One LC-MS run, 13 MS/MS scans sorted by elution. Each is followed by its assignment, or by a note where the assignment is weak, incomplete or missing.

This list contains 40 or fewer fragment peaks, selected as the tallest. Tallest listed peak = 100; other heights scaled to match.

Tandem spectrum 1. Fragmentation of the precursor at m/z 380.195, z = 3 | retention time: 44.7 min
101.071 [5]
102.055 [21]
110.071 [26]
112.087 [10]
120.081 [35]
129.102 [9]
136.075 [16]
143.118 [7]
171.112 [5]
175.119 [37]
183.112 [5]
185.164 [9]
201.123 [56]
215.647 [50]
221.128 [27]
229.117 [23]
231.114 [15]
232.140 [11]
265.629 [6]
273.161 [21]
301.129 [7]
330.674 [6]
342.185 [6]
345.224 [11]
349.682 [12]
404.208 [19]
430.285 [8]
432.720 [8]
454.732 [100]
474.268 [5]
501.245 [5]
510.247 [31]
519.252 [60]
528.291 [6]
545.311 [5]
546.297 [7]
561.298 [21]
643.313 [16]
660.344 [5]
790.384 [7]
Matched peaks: y1 = 175.12, y3 = 430.29, y3 2+ = 215.65, y4 = 545.31, y4 2+ = 273.16, y5 = 660.34, y5 2+ = 330.67, y6 2+ = 404.21, y7 2+ = 454.73, y8 2+ = 519.25, b2 = 229.12, y4-NH3 = 528.29, y5-NH3 = 643.31, y6-NH3 = 790.38, y8-H2O 2+ = 510.25, a2 = 201.12, Imm-E = 102.06, Imm-R-NH3 = 112.09, Imm-F = 120.08
Candidate: VETFDDVRR with an M+2 precursor (confident)
Mods: none; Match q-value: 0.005

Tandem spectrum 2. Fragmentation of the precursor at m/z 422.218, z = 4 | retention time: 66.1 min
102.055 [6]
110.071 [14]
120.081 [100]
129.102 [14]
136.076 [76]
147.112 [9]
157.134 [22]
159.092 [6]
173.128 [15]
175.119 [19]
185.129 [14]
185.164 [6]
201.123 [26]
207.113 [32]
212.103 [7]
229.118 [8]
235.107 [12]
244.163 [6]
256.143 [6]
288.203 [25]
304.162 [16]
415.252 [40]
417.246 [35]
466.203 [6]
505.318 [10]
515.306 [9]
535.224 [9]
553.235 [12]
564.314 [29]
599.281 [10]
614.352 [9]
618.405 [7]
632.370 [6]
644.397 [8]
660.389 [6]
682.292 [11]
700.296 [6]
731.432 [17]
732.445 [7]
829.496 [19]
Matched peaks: none
Candidate: unidentified

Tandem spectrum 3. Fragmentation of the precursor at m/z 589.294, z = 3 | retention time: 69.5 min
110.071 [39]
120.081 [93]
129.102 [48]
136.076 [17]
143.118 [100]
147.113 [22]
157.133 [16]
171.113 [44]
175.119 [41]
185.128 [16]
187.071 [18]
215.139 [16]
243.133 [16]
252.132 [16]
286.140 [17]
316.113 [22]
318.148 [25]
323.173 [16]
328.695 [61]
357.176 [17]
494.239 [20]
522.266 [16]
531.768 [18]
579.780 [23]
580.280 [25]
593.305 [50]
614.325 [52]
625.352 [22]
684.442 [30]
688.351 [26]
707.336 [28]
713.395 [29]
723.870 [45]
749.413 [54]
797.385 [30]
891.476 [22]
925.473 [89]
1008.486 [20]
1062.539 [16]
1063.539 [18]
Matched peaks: y1 = 175.12, y6 = 614.33, y7 = 713.40, y9 = 925.47, y10 = 1062.54, y10 2+ = 531.77, y13 2+ = 688.35, y14 2+ = 723.87, y15 2+ = 797.39, b2 = 171.11, b3 = 318.15, a2 = 143.12, internal EI-CO = 215.14, internal EI = 243.13, Imm-H = 110.07, y10 isotope = 1063.54
Candidate: GLM(ox)AAEIHPDVPSPASR with an M+2 precursor (confident)
Mods: oxidation on M3; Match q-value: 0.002

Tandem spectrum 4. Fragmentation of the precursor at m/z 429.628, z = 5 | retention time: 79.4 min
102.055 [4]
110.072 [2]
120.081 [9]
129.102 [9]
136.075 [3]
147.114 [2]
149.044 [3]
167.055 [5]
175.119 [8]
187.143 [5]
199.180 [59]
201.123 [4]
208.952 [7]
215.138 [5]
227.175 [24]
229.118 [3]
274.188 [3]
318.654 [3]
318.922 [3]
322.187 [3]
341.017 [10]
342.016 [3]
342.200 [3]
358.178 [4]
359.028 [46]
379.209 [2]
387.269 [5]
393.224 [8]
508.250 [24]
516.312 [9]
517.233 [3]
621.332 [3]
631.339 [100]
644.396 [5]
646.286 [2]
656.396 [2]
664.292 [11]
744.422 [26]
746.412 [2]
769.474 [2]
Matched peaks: none
Candidate: no peptide assigned

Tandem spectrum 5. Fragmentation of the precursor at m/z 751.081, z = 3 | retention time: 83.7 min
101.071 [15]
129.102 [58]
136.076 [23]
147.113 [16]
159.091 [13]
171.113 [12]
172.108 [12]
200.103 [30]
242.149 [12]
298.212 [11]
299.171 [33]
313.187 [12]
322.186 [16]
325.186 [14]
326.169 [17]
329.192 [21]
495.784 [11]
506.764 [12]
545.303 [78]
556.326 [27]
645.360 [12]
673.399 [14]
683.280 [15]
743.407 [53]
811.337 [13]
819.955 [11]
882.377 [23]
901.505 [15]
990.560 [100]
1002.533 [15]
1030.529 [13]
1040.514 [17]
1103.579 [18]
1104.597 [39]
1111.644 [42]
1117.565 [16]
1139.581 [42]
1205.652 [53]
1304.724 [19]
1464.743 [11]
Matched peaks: y5 = 545.30, y6 = 673.40, y8 = 901.51, y10 = 1111.64, y10 2+ = 556.33, y14 2+ = 819.96, b2 = 171.11, b3 = 299.17, b9 = 1040.51, b10 = 1139.58, b13 = 1464.74, y3-H2O 2+ = 172.11, internal KPS = 313.19, internal AIH = 322.19, internal PLD = 326.17, Imm-Q = 101.07, Imm-Y = 136.08
Candidate: LGQEAIHQYVPLDLKPSVSR with an M+1 precursor (probable)
Mods: none; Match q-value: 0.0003

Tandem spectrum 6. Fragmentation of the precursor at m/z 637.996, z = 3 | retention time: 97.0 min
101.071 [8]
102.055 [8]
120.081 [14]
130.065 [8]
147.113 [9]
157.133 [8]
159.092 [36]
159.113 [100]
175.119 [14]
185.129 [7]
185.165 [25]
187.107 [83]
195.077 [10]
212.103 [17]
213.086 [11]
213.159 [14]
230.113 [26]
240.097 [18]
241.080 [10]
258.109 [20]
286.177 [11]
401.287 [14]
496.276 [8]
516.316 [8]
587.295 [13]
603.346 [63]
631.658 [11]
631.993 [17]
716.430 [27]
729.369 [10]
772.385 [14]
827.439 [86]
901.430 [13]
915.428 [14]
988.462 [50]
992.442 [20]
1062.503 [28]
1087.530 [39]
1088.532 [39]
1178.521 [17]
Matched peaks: y1 = 175.12, y3 = 401.29, y4 = 516.32, y5 = 603.35, y6 = 716.43, y15 2+ = 827.44, b2 = 258.11, b2-H2O = 240.10, b2-NH3 = 241.08, b10-NH3 = 992.44, b11-NH3 = 1178.52, a1 = 101.07, a2 = 230.11, precursor-H2O 3+ = 631.66, precursor-NH3 3+ = 631.99, Imm-E = 102.06, Imm-W = 159.09
Candidate: QEPARPESGGWISDLLR with an M+1 precursor (probable)
Mods: none; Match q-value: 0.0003

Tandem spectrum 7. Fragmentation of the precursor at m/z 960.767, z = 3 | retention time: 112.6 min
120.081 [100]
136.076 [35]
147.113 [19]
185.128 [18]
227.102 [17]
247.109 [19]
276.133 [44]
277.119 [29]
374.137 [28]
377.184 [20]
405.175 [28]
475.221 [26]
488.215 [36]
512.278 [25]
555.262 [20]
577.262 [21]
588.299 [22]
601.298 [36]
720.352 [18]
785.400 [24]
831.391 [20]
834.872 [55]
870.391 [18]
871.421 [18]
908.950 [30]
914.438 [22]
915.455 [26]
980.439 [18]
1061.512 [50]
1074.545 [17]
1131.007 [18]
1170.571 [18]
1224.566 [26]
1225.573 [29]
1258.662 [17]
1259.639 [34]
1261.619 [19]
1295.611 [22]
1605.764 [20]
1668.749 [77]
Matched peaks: y1 = 147.11, y4 = 512.28, y6 = 785.40, y7 = 914.44, y8 = 1061.51, y9 = 1224.57, y10 = 1295.61, y13 = 1668.75, y13 2+ = 834.87, y14 2+ = 870.39, y16 2+ = 980.44, y19 2+ = 1131.01, b3 = 276.13, b4 = 405.18, b7 = 720.35, b5-H2O = 488.22, b6-H2O = 601.30, b8-H2O = 831.39, a4 = 377.18, internal PE = 227.10, internal FE = 277.12, internal PEM(ox) = 374.14, Imm-F = 120.08, Imm-Y = 136.08, y9 isotope = 1225.57
Candidate: AGFETLTEAGYAPEM(ox)AYFEC(cam)LHEVK with an M+1 precursor (confident)
Mods: oxidation on M15 and carbamidomethylation on C20; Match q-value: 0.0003

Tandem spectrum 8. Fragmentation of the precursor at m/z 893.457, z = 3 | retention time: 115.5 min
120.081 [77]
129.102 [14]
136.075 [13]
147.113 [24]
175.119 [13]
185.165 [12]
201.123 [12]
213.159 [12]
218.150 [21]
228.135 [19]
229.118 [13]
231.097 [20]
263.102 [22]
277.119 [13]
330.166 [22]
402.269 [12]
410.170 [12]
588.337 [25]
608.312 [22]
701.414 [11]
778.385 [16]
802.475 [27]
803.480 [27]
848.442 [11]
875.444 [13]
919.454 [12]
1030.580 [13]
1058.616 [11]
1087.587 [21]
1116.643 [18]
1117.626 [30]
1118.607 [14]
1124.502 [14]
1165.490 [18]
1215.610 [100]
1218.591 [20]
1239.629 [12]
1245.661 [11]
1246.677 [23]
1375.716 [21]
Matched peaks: y1 = 147.11, y8 = 919.45, y11 = 1215.61, y11 2+ = 608.31, b2 = 229.12, y1-H2O = 129.10, a2 = 201.12, internal ESI = 330.17, Imm-F = 120.08
Candidate: VESISPASGSSFSLLPAQNTTGNWVK with an M+1 precursor (possible)

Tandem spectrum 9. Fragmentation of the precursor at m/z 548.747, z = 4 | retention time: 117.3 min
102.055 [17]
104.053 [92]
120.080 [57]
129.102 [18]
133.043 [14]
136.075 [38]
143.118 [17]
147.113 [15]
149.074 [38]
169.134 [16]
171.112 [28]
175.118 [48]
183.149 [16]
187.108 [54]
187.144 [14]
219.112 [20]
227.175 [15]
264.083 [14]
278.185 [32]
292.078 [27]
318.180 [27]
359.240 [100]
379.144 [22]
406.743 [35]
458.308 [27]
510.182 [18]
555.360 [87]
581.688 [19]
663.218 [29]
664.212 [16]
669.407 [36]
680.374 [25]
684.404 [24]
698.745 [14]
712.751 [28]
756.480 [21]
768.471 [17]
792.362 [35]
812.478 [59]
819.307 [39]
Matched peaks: y1 = 175.12, y3 = 359.24, y4 = 458.31, y5 = 555.36, y5 2+ = 278.19, y6 = 669.41, y7 = 768.47, y13 2+ = 792.36, b2 = 292.08, b4 = 510.18, a2 = 264.08, internal AV-CO = 143.12, internal AV = 171.11, internal FA = 219.11, internal FAV = 318.18, internal C(cam)FA = 379.14, Imm-E = 102.06, Imm-M = 104.05, Imm-F = 120.08, Imm-C(cam) = 133.04, Imm-Y = 136.08
Candidate: MC(cam)FAVPC(cam)EEYVVNPVLAR with a calcium ion in place of two protons (+37.947 Da); the site is not settled (probable)

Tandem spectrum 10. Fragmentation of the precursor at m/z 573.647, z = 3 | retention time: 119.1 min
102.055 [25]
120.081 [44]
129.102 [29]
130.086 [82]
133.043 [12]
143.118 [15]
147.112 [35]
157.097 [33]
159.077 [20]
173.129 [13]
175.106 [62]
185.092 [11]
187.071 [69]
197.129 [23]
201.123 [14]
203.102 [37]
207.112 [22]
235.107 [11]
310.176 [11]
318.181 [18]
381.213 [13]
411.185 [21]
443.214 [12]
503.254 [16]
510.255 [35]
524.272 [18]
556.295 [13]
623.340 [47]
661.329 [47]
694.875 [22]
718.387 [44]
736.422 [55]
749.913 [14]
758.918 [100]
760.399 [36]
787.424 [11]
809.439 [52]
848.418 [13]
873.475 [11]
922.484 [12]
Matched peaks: none
Candidate: no peptide assigned

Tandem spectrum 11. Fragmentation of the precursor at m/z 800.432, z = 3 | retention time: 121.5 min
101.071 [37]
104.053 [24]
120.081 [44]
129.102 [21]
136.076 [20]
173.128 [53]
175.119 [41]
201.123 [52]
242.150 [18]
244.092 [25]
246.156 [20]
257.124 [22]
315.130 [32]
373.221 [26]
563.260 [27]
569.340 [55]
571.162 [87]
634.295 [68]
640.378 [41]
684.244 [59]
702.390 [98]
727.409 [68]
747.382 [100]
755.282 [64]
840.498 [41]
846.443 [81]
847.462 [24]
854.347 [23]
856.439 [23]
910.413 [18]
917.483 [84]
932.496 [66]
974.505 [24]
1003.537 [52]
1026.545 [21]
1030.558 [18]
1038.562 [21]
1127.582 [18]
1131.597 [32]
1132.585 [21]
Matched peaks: y1 = 175.12, y2 = 246.16, y6 = 702.39, y8 = 932.50, y9 = 1003.54, y10 = 1131.60, b2 = 201.12, b8 = 856.44, b10 = 1026.55, a2 = 173.13, Imm-Q = 101.07, Imm-M = 104.05
Candidate: TVGEIENILGIQQAMVSQQLAR with an M+1 precursor (probable)
Mods: none; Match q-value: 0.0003

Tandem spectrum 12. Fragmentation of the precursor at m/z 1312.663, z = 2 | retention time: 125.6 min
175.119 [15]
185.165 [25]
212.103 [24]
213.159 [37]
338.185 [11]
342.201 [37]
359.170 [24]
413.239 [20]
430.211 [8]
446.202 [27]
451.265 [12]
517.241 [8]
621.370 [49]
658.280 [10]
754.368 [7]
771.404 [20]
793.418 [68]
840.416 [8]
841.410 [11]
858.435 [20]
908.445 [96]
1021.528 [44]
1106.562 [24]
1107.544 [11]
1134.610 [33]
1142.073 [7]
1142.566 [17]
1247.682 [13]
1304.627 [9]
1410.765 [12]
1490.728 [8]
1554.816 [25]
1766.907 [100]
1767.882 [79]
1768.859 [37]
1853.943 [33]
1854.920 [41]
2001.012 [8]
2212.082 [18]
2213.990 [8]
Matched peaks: y1 = 175.12, y2 = 338.19, y3 = 451.27, y5 = 621.37, y7 = 793.42, y8 = 908.45, y9 = 1021.53, y10 = 1134.61, y11 = 1247.68, y12 = 1410.77, y14 = 1554.82, y16 = 1766.91, y17 = 1853.94, y18 = 2001.01, y20 = 2212.08, y20 2+ = 1106.56, y21 2+ = 1142.07, b2 = 213.16, b3 = 342.20, b4 = 413.24, b7 = 771.40, b8 = 858.44, b14 = 1490.73, b7-NH3 = 754.37, b8-H2O = 840.42, b8-NH3 = 841.41, a2 = 185.17, internal PN = 212.10, internal PNF = 359.17, internal APNF = 430.21, internal PNFS = 446.20, internal PNFSPD = 658.28, y21 2+ isotope = 1142.57
Candidate: LVEAPNFSPDGSYLLLN(deam)GDGLLYR (confident)
Mods: deamidation on N17; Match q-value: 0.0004

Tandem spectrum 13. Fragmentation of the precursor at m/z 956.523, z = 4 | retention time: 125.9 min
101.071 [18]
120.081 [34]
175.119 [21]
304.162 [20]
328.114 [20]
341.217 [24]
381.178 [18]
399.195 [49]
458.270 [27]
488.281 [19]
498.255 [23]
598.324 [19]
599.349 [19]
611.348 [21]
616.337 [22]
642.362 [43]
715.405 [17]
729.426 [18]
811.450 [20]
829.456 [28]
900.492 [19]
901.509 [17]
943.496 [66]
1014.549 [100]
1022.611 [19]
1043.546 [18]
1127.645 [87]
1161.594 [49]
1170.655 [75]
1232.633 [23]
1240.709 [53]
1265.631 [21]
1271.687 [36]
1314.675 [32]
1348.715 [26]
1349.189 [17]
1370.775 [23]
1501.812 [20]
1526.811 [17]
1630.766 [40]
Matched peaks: y1 = 175.12, y6 = 729.43, y8 = 901.51, y11 = 1170.66, y12 = 1271.69, y13 = 1370.78, y14 = 1501.81, y18 2+ = 943.50, y20 2+ = 1043.55, y26 2+ = 1348.72, b6 = 599.35, b11 = 1014.55, b12 = 1127.65, internal GVAI = 341.22, internal PVSDV = 498.26, Imm-F = 120.08
Candidate: FVVGPVTSGVAIPVSDVLAEN(deam)GVLMVTPTATAPDLTKR (likely)

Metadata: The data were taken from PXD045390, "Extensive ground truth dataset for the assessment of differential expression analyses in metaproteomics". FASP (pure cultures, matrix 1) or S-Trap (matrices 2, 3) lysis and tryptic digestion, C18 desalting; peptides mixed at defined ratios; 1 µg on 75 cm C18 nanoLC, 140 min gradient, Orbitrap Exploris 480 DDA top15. Protein cleavage by trypsin. The spectra come from Orbitrap Exploris 480, and fragmentation was by HCD.